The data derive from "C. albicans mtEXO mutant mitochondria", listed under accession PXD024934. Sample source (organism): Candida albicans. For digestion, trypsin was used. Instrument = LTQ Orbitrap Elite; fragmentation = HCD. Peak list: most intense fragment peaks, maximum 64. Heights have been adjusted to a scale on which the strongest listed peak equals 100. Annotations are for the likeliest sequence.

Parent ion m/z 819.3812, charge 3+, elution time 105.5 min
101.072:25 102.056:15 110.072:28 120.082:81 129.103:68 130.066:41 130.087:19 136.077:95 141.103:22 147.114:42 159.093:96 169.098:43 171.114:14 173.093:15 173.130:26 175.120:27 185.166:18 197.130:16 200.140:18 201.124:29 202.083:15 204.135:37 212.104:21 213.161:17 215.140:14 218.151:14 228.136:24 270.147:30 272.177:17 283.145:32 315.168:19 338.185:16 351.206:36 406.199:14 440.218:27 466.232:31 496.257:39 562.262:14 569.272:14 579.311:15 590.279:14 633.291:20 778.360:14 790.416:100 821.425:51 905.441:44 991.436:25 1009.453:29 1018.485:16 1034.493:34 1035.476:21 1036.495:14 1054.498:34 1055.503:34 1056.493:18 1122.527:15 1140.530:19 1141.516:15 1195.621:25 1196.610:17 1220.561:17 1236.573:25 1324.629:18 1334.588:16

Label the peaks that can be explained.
[(790.416, "y7"), (159.093, "W immonium"), (120.082, "F immonium"), (129.103, "y1-H2O"), (905.441, "y8"), (147.114, "y1"), (204.135, "y2"), (351.206, "y3"), (1034.493, "y9"), (466.232, "y4"), (1009.453, "b11"), (440.218, "internal-DPNL"), (991.436, "b11-H2O"), (1236.573, "b13"), (130.087, "y1-NH3"), (315.168, "internal-SIN"), (1056.493, "y20²⁺"), (1220.561, "y10"), (1334.588, "y11"), (579.311, "y5"), (102.056, "E immonium"), (1122.527, "b12"), (173.093, "b3²⁺"), (590.279, "b6"), (778.360, "b8")]

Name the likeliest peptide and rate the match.
#1 KDTSSASTSGSINWEDPNLDFGK (confidence 99%)

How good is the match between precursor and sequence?
The computed m/z is 819.3786; the error is therefore +3.2 ppm.

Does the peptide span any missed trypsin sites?
The peptide has 1, after K1.

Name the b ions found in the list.
b3, b6, b8, b11, b12 and b13.

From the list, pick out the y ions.
y1, y2, y3, y4, y5, y7, y8, y9, y10, y11 and y20.